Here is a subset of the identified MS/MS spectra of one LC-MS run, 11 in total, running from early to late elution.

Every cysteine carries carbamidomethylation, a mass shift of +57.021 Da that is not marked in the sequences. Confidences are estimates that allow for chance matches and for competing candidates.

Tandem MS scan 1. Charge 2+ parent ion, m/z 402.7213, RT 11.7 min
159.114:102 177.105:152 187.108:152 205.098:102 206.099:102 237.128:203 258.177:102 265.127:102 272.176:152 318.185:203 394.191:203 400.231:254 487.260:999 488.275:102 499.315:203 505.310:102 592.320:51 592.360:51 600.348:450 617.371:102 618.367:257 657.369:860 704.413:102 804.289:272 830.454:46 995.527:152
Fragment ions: y2 at 272.176 | y3 at 400.231 | y4 at 487.260 | y5 at 600.348 | y6 at 657.369 | b2 at 205.098 | b3 at 318.185 | a2 at 177.105
Sequences that fit:
1) FGISQPR (near certain, 99%)
Calculated monoisotopic mass: 803.4290 Da
Precursor error: -1.2 ppm
Explained intensity: 57%
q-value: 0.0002

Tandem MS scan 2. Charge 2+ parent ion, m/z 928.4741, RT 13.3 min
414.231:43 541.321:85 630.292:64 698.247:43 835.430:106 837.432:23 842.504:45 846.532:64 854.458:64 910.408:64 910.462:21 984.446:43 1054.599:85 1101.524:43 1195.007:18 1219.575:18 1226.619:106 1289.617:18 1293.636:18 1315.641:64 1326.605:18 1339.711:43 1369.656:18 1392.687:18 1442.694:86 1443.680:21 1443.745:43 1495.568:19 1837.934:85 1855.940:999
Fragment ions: y8 at 854.458 | y10 at 1054.599 | y12 at 1226.619 | y14 at 1442.694 | y16(2+) at 835.430 | b4 at 414.231 | b6 at 630.292 | b11 at 1101.524 | b13 at 1315.641 | y8-NH3 at 837.432 | b10-H2O at 984.446
Sequences that fit:
1) GEVKSEGDSLVVDGHSIK (very likely, 90%)
Calculated monoisotopic mass: 1854.9323 Da
Precursor error: +0.7 ppm
Explained intensity: 30%
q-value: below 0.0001

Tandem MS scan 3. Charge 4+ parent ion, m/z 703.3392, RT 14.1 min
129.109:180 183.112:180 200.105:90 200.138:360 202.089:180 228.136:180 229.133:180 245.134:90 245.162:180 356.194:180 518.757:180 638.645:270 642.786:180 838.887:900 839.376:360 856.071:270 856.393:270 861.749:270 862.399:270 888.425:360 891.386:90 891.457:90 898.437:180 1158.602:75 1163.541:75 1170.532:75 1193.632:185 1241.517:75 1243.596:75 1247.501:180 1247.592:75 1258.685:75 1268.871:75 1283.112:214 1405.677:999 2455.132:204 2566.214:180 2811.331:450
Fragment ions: y16(2+) at 838.887 | y17(2+) at 888.425 | y22(2+) at 1163.541 | y23 at 2455.132 | y24(3+) at 861.749 | b2 at 228.136 | b3 at 356.194 | b8 at 898.437 | b24(3+) at 856.393 | y24-NH3 at 2566.214 | y24-H2O(2+) at 1283.112 | a2 at 200.138 | precursor(2+) at 1405.677
Sequences that fit:
1) NLQEGKPMHVGPVSGRDSCEPFSGPK (very likely, 90%)
Calculated monoisotopic mass: 2809.3276 Da
Precursor error: +0.0 ppm
Explained intensity: 51%
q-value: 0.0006

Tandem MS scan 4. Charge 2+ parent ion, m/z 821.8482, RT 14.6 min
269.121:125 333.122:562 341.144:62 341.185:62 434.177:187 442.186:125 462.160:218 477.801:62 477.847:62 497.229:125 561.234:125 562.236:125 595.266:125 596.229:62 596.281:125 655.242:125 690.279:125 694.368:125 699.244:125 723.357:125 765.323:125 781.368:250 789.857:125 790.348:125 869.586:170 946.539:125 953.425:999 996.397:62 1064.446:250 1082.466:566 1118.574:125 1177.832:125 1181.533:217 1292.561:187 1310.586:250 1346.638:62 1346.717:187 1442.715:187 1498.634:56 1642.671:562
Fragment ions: y5 at 595.266 | y7 at 781.368 | y9 at 953.425 | y10 at 1082.466 | y11 at 1181.533 | y12 at 1310.586 | b3 at 333.122 | b4 at 462.160 | b5 at 561.234 | b6 at 690.279 | y10-H2O at 1064.446 | y12-H2O at 1292.561
Sequences that fit:
1) M[+15.9949]GQEVEGDSVGDEFK (very likely, 90%)
Calculated monoisotopic mass: 1641.6828 Da
Precursor error: -0.6 ppm
Explained intensity: 51%
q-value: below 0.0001

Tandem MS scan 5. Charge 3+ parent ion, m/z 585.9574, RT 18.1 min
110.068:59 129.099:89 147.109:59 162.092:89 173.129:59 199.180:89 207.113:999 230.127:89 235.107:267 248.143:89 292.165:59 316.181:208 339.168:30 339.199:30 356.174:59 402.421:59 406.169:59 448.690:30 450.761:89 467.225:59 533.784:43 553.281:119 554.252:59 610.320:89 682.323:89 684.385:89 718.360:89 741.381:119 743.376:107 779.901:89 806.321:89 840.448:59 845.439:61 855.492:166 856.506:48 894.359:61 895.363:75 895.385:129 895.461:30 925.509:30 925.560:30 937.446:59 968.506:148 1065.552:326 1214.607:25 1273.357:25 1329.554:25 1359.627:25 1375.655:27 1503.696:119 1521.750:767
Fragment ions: y7 at 741.381 | y8 at 840.448 | y9 at 968.506 | y10(2+) at 553.281 | y14 at 1521.750 | b2 at 235.107 | b13 at 1359.627 | y2-H2O at 292.165 | a2 at 207.113 | internal TDIH at 467.225 | immonium H at 110.068
Sequences that fit:
1) SFSTDIHQVGTSVSYK (very likely, 90%)
Calculated monoisotopic mass: 1754.8475 Da
Precursor error: +1.6 ppm
Explained intensity: 46%
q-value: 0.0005

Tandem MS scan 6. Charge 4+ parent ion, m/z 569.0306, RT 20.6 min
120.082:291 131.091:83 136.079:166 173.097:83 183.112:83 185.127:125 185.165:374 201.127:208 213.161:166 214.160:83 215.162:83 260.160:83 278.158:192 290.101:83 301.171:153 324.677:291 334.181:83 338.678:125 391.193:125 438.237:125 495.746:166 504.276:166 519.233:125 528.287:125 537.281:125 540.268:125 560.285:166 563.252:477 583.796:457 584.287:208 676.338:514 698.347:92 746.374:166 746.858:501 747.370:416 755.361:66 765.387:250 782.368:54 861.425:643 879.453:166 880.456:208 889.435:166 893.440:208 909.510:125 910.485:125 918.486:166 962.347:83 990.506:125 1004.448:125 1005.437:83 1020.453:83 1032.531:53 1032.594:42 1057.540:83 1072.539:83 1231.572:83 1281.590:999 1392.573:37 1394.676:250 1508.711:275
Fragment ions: y2 at 278.158 | y9(2+) at 540.268 | y10(2+) at 583.796 | y11 at 1281.590 | y12 at 1394.676 | y13 at 1508.711 | y19(2+) at 1072.539 | b7 at 765.387 | b16(2+) at 889.435 | b5-H2O at 563.252 | b6-H2O at 676.338 | b6-H2O(2+) at 338.678 | b7-H2O at 747.370 | b8-H2O at 861.425 | a2 at 201.127 | internal LA at 185.127 | immonium F at 120.082
Sequences that fit:
1) EVNHTLANLDSTDRNPFAMK (very likely, 90%)
Calculated monoisotopic mass: 2272.0906 Da
Precursor error: +1.2 ppm
Explained intensity: 49%
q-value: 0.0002

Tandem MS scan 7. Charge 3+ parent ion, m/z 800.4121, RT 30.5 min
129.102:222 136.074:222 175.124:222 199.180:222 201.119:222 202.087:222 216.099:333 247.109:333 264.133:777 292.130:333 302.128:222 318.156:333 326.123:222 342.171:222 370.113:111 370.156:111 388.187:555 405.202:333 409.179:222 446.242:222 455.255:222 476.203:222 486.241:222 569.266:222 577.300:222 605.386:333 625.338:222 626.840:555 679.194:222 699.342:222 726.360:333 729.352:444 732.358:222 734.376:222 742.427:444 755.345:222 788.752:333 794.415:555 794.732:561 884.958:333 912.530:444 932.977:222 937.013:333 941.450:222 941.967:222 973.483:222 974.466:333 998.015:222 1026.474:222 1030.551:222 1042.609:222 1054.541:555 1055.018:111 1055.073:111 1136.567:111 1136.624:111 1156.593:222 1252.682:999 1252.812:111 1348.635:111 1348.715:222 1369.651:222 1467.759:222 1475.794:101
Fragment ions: y5 at 605.386 | y6 at 742.427 | y8 at 912.530 | y11 at 1252.682 | y11(2+) at 626.840 | y13 at 1467.759 | y13(2+) at 734.376 | y16(2+) at 941.450 | y17(2+) at 998.015 | y18(2+) at 1054.541 | b2 at 292.130 | b3-NH3 at 388.187 | b6-NH3 at 729.352 | a2 at 264.133 | precursor-H2O(3+) at 794.415 | precursor-NH3(3+) at 794.732 | internal ILNN at 455.255 | immonium Y at 136.074
Sequences that fit:
1) QYILNNWSQPNEGIHGFLLR (very likely, 90%)
Calculated monoisotopic mass: 2398.2182 Da
Precursor error: -1.6 ppm
Explained intensity: 44%
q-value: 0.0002

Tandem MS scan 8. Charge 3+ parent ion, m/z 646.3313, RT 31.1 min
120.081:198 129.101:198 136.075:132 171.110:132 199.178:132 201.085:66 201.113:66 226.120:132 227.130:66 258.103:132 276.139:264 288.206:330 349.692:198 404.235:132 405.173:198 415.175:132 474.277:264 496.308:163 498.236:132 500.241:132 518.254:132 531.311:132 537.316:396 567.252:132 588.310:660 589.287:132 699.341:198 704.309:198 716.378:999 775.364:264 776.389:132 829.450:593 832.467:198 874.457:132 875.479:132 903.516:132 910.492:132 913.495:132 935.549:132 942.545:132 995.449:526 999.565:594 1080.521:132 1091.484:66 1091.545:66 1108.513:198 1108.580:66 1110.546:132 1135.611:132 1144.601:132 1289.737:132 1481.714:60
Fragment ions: y2 at 288.206 | y5 at 588.310 | y6 at 716.378 | y7 at 829.450 | y8 at 942.545 | y9 at 999.565 | b2 at 276.139 | b3 at 405.173 | b4 at 518.254 | b7 at 775.364 | b9 at 995.449 | b10 at 1108.513 | y6-NH3 at 699.341 | y10-H2O at 1144.601 | b4-H2O at 500.241 | b10-NH3 at 1091.484 | immonium F at 120.081 | immonium Y at 136.075
Sequences that fit:
1) FQELGEAYGILQNADLR (near certain, 99%)
Calculated monoisotopic mass: 1935.9690 Da
Precursor error: +1.6 ppm
Explained intensity: 55%
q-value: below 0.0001

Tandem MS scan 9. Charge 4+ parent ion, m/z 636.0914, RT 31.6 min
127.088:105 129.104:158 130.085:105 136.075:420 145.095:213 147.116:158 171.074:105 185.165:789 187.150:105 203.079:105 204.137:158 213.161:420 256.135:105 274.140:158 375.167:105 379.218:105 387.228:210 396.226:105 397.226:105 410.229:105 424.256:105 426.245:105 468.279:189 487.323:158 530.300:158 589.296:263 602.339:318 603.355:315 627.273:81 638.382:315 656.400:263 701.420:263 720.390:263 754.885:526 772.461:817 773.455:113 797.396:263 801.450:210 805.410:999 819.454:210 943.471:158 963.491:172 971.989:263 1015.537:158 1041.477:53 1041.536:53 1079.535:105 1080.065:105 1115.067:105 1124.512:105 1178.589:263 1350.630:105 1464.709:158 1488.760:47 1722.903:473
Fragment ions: y4 at 487.323 | y5 at 602.339 | y6 at 701.420 | y7 at 772.461 | y9 at 1015.537 | y10 at 1178.589 | y13(2+) at 754.885 | y14(2+) at 805.410 | y15 at 1722.903 | y16(2+) at 943.471 | y17(2+) at 971.989 | b2 at 213.161 | b7 at 656.400 | b8 at 819.454 | y1-H2O at 129.104 | y1-NH3 at 130.085 | y17-NH3(2+) at 963.491 | b5-H2O at 468.279 | b7-H2O at 638.382 | b8-H2O at 801.450 | a2 at 185.165 | internal TAT at 274.140 | immonium Y at 136.075
Sequences that fit:
1) IVTATLGYLTSDKYDQAVDNLIK (near certain, 99%)
Calculated monoisotopic mass: 2540.3374 Da
Precursor error: -0.3 ppm
Explained intensity: 65%
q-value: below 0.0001

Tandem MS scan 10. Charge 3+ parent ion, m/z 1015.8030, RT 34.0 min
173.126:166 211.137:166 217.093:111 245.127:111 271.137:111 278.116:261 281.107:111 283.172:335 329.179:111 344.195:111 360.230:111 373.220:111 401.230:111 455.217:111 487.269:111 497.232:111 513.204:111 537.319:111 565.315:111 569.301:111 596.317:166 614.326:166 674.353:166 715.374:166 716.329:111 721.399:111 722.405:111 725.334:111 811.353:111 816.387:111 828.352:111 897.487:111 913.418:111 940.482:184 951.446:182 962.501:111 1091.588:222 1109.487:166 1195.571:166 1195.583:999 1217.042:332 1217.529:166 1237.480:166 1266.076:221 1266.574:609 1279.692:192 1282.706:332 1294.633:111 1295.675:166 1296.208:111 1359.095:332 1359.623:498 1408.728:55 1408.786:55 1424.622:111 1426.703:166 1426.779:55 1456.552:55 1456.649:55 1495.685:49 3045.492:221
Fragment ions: y7 at 674.353 | y10 at 951.446 | y12 at 1195.583 | y13 at 1294.633 | y23(2+) at 1266.076 | y24(2+) at 1359.095 | b4 at 329.179 | b6 at 614.326 | b6-H2O at 596.317 | internal VPF at 344.195 | y23(2+) isotope at 1266.574
Sequences that fit:
1) AGTVWVNTYNDFDHMVPFGGYGQSGIGR (very likely, 90%)
Calculated monoisotopic mass: 3044.3875 Da
Precursor error: -0.1 ppm
Explained intensity: 30%
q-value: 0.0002

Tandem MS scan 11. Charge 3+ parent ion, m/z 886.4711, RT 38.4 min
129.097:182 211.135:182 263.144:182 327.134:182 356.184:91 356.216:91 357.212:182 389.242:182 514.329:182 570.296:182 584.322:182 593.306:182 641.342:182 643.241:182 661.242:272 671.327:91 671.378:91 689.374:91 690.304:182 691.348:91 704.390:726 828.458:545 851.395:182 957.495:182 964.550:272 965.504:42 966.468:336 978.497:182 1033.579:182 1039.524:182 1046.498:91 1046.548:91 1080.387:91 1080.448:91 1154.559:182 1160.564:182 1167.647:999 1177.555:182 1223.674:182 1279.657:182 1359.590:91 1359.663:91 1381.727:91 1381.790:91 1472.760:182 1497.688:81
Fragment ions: y7 at 828.458 | y8 at 957.495 | y10 at 1167.647 | y10(2+) at 584.322 | y12 at 1381.790 | b3 at 357.212 | b10 at 1046.498 | b11 at 1177.555 | b13-H2O at 1359.663 | b14-H2O at 1472.760
Sequences that fit:
1) DKLPGVDYASMVTLPLEPADIVWK (very likely, 90%)
Calculated monoisotopic mass: 2656.3822 Da
Precursor error: +3.5 ppm
Explained intensity: 31%
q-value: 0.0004

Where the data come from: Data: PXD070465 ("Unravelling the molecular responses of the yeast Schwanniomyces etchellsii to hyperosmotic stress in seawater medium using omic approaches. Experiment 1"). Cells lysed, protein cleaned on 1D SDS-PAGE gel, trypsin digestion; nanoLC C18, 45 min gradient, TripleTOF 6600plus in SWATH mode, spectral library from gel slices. Conditions of this sample: organism: Schwanniomyces etchellsii; strain: CECT 11406; material: yeast cells. Proteolytic enzyme: trypsin. Note that the instrument was TripleTOF 6600+.